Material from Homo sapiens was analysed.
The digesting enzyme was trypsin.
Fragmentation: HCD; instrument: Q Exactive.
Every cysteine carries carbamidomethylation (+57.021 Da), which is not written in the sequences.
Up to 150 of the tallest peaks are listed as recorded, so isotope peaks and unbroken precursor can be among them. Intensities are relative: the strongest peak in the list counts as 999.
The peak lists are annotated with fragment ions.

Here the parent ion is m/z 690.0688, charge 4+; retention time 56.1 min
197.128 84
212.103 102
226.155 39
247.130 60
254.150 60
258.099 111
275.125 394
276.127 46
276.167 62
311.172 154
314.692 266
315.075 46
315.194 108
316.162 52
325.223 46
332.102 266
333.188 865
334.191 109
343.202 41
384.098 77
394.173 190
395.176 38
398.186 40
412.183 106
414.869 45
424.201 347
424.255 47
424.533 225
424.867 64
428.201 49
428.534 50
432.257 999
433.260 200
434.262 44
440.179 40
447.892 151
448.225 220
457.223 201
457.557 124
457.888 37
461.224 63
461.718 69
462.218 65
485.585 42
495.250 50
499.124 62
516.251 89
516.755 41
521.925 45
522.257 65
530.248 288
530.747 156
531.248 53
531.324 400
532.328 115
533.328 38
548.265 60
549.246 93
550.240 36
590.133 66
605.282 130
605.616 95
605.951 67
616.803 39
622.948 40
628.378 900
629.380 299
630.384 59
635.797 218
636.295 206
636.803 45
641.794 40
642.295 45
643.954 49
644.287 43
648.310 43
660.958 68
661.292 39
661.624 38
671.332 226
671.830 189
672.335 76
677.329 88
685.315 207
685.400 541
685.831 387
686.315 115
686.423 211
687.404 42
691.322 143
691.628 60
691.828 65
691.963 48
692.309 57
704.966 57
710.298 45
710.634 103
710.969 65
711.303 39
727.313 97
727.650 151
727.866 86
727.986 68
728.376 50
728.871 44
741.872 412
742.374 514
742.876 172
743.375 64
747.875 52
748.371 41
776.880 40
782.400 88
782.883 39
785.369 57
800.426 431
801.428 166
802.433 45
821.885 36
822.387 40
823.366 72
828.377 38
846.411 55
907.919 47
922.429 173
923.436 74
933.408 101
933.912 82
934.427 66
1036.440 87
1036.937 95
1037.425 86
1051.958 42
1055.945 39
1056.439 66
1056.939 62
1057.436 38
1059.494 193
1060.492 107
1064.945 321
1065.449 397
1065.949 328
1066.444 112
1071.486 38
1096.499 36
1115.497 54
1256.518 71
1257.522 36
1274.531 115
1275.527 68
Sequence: no confident match